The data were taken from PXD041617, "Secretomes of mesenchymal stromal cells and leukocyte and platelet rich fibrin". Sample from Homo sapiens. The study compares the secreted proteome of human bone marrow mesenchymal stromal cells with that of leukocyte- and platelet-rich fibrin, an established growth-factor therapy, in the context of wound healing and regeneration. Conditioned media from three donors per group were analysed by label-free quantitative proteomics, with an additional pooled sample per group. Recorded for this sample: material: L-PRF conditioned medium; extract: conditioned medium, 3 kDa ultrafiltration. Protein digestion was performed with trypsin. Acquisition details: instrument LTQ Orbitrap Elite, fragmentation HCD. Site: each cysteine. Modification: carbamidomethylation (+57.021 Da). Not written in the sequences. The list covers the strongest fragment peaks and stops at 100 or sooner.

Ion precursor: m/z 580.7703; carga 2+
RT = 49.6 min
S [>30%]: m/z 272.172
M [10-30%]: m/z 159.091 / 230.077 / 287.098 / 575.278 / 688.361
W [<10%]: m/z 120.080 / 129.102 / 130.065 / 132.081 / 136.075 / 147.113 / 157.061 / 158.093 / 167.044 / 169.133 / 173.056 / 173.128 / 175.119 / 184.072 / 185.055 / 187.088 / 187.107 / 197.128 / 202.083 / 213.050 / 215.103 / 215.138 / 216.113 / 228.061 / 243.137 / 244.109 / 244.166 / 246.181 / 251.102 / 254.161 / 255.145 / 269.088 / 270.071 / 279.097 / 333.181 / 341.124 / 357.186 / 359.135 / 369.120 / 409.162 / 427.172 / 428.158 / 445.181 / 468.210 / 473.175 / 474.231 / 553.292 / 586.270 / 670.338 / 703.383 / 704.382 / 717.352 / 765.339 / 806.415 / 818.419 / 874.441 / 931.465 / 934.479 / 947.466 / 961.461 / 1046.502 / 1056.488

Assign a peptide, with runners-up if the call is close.
NDGWLTSDPR
ID confidence: near certain, 99%

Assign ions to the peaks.
y1 at 175.119, y2 at 272.172, y4 at 474.231, y5 at 575.278, y6 at 688.361, y7 at 874.441, y8 at 931.465, b2 at 230.077, b3 at 287.098, b4 at 473.175, y1-NH3 at 158.093, y2-H2O at 254.161, y2-NH3 at 255.145, b2-NH3 at 213.050, b3-H2O at 269.088, b3-NH3 at 270.071, a2 at 202.083, a4 at 445.181, int(DG) at 173.056, int(LT-H2O) at 197.128, int(LT) at 215.138, int(GW-CO) at 216.113, int(GW) at 244.109, int(DGW) at 359.135, imm(W) at 159.091

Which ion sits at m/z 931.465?
m/z 931.465 is due to y8, that is, the last 8 residues (GWLTSDPR), charge 1+.

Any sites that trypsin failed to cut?
Zero missed sites.

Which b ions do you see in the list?
b2, b3 and b4.

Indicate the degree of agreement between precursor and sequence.
The computed m/z is 580.7702; the error is therefore +0.2 ppm.